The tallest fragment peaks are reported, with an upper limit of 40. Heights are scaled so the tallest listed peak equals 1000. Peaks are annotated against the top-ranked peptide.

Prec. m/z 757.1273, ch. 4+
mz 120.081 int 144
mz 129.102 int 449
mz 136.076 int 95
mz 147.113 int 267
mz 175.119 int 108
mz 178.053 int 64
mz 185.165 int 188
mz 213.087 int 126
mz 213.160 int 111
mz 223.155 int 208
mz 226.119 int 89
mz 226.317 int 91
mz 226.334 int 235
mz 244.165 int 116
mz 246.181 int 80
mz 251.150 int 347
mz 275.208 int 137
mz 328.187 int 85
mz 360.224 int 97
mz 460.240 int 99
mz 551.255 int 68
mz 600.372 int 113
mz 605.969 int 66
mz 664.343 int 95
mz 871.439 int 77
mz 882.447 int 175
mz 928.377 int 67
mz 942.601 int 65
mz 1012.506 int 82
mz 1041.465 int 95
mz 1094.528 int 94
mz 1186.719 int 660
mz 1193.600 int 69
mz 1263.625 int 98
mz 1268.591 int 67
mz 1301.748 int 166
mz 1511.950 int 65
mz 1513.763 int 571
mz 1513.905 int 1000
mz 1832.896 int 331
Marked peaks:
147.113	y1
460.240	y4
1012.506	y9
1832.896	y16
871.439	y23+++
551.255	b6
664.343	b7
882.447	b9
1094.528	b11
1193.600	b12
129.102	y1-H2O
120.081	Imm-F
Candidate sequences:
1. GGAEVHIFAPDVPQMHVIDHTKGEPSEK (90%)
PTMs: none
Calculated mass: 3024.4764 Da
Precursor error: +1.2 ppm
Matched intensity: 27%
Bonds covered: 9 of 27
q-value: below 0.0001
Measured neutral mass: 3024.480 Da
Stretches of unproven order: G1-V5, F8-A9, P10-D11, P13-D19, H20-E24, P25-E27
Further peaks fit a co-eluting peptide: VLDPFTIKPLDKK, 2+, precursor 757.45. Ions: b2 213.160, y2 275.208, b3 328.187, y5 600.372, y8 942.601, y10 1186.719, y11 1301.748

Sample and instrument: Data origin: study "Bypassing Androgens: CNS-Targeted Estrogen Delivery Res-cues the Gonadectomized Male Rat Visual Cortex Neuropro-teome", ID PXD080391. Sample source (organism): Rattus norvegicus. Conditions of this sample: strain: Brown Norway; material: visual cortex; treatment: orchiectomy. Protein digestion was performed with trypsin. Run on Orbitrap Exploris 480.